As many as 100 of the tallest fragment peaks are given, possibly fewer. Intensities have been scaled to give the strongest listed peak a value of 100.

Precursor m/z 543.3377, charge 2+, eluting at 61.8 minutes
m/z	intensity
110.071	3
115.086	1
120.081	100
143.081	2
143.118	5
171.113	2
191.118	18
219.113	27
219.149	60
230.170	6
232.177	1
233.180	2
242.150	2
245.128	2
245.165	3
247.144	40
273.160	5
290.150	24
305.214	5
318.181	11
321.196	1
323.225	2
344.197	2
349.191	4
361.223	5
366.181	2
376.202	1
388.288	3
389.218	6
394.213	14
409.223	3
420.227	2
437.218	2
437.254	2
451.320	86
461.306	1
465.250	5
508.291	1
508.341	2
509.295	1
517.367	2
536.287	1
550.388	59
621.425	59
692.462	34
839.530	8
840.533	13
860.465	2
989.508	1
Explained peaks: AA-CO internal (115.086), immonium F (120.081), AA internal (143.081), AV-CO internal (143.118), AV internal (171.113), FA-CO internal (191.118), FA internal (219.113), a2+ (219.149), AAV internal (242.150), b2+ (247.144), FAA internal (290.150), cleaved tag (305.214), VFA internal (318.181), b3-H2O+ (376.202), VFAA internal (389.218), b3+ (394.213), a4+ (437.254), y1+ (451.320), b4+ (465.250), a5+ (508.291), b5+ (536.287), y2+ (550.388), y3+ (621.425), y4+ (692.462), y5+ (839.530)
Peptide: FVFAAVK[TMTpro]
Match probability: 95%
Backbone bonds with an ion: 5 of 6; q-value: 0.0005; Precursor neutral mass: 1084.661 Da; Residues the ladder does not order: F1-V2

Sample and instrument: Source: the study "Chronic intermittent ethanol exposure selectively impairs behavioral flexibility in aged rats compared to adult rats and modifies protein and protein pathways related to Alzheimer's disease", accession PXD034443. The sample was obtained from Rattus norvegicus. Sample details: material: hippocampus; time: young adult (8 weeks old at start); tmt mix: ethanol gavage and water gavage rats; fraction: 19. The peptides come from proteins digested with trypsin. Run on Q Exactive HF.